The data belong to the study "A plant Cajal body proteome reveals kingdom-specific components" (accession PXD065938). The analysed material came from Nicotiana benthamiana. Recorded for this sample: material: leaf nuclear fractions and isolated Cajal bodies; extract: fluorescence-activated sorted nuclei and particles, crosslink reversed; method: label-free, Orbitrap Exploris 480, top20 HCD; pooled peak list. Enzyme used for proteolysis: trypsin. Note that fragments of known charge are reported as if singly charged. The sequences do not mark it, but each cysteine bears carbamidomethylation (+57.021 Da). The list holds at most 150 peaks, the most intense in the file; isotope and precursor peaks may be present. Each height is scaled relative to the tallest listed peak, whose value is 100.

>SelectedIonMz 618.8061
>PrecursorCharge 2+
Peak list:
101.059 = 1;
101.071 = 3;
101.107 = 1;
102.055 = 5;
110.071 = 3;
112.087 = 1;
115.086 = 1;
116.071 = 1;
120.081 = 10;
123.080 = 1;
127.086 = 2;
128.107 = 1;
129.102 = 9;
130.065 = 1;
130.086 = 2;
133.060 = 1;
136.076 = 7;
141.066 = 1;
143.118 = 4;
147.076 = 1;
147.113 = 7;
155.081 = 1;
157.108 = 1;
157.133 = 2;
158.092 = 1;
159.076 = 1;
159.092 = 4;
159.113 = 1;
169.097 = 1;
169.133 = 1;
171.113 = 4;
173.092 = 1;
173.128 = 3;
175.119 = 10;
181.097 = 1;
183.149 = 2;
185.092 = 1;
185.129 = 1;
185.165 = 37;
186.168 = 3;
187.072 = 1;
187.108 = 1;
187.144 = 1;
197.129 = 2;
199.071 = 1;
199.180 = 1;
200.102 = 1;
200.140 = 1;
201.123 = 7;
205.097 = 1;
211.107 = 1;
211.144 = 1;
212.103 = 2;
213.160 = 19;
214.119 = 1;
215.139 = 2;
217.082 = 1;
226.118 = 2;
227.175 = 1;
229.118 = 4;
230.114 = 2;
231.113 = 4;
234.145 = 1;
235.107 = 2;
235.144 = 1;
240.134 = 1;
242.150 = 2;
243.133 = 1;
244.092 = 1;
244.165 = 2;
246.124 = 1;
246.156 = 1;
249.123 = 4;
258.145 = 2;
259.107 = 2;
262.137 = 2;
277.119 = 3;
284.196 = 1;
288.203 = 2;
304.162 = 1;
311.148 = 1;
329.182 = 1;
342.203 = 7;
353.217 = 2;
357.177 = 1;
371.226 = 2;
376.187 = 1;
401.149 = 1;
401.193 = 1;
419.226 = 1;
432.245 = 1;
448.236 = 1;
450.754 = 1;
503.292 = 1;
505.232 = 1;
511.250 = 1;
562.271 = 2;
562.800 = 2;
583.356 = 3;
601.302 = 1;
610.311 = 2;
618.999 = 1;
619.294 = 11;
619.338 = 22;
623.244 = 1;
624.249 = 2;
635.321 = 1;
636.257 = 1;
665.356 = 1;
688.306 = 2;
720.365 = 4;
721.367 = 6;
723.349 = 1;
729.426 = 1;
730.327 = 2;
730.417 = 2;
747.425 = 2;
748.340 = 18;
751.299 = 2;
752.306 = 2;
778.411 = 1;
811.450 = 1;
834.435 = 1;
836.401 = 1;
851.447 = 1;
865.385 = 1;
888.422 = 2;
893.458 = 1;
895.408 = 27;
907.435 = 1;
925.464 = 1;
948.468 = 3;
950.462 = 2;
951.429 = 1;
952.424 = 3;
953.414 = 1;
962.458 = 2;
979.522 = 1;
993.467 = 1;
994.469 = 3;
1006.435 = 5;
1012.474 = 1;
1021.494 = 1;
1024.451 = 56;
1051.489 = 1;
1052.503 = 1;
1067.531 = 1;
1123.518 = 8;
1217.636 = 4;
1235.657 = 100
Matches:
#1 IVEFEGNCIR [confident, 99%]
Modifications: only the fixed ones
Formula: C53H85N15O17S
Precursor error: +0.6 ppm
Share of listed intensity explained: 42%
Measured neutral mass: 1235.598 Da
Fragment matches: 102.055 imm. E, 112.087 imm. R-NH3, 120.081 imm. F, 157.108 y1-H2O, 158.092 y1-NH3, 159.076 internal-EG-CO, 175.119 y1, 185.165 a2, 186.168 a2 M+1, 187.072 internal-EG, 201.123 internal-VE-CO, 211.107 internal-VE-H2O, 213.160 b2, 229.118 internal-VE, 249.123 internal-EF-CO, 259.107 internal-EF-H2O, 277.119 internal-EF, 288.203 y2, 342.203 b3, 376.187 internal-VEF, 448.236 y3, 505.232 internal-VEFE, 562.271 y4, 730.327 y6-H2O, 748.340 y6, 895.408 y7, 1006.435 y8-H2O, 1024.451 y8, 1123.518 y9